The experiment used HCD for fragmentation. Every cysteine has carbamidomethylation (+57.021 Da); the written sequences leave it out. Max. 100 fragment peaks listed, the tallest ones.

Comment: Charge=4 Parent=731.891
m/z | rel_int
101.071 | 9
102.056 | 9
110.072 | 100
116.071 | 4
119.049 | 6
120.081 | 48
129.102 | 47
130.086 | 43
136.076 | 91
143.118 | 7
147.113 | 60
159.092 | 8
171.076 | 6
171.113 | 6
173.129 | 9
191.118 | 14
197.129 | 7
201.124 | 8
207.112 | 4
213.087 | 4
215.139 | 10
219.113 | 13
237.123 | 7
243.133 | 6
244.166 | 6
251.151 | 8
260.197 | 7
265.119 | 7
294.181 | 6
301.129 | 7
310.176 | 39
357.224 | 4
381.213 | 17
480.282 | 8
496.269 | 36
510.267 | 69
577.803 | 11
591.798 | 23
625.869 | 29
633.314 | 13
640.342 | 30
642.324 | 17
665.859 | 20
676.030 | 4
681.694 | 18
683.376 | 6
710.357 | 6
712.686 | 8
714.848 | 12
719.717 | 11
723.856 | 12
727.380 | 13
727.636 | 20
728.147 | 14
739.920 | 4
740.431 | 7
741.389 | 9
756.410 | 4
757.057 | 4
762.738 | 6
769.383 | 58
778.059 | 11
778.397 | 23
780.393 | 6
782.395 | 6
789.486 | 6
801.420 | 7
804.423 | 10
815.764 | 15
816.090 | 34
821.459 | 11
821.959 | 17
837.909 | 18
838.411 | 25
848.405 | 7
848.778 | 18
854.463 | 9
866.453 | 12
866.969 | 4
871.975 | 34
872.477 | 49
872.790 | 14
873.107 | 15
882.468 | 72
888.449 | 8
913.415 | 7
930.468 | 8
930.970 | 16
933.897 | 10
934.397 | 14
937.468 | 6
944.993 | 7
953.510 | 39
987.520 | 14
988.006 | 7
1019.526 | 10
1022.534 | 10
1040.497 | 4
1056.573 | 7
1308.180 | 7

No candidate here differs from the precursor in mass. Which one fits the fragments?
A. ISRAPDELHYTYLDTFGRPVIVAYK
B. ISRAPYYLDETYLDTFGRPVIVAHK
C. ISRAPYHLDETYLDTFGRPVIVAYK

Option: A; peptide: ISRAPDELHYTYLDTFGRPVIVAYK.

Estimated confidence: 99%
Fragment matches: 110.072 [imm. H], 136.076 [imm. Y], 882.468 [b8], 510.267 [b9++], 147.113 [y1], 769.383 [b7], 872.477 [y15++ M+1], 120.081 [imm. F], 129.102 [y1-H2O], 130.086 [y1-NH3], 953.510 [y16++], 310.176 [y2], 871.975 [y15++], 640.342 [b6], 625.869 [y11++], 838.411 [b14++ M+1], 778.397 [b20+++ M+1], 591.798 [b10++], 727.636 [prec-NH3++++], 681.694 [y17+++], 848.778 [b22+++], 837.909 [b14++], 821.959 [y14++ M+1], 381.213 [y3], 642.324 [b11++], 815.764 [b21+++], 727.380 [prec-H2O++++], 633.314 [b11-H2O++], 714.848 [b12-H2O++], 723.856 [b12++], 821.459 [y14++], 778.059 [b20+++], 1019.526 [b9], 215.139 [internal EL-CO], 102.056 [imm. E], 173.129 [a2], 741.389 [a7], 251.151 [internal LH], 480.282 [y4], 201.124 [b2], 712.686 [b18+++], 1308.180 [b23++], 944.993 [y16-NH3++], 237.123 [internal YT-CO], 301.129 [internal HY], 265.119 [internal YT], 143.118 [internal VA-CO], 197.129 [internal PV], 780.393 [b13++], 171.113 [internal VA], 683.376 [y12++], 789.486 [y7], 243.133 [internal EL], 357.224 [b3], 213.087 [internal PD], 739.920 [y13++]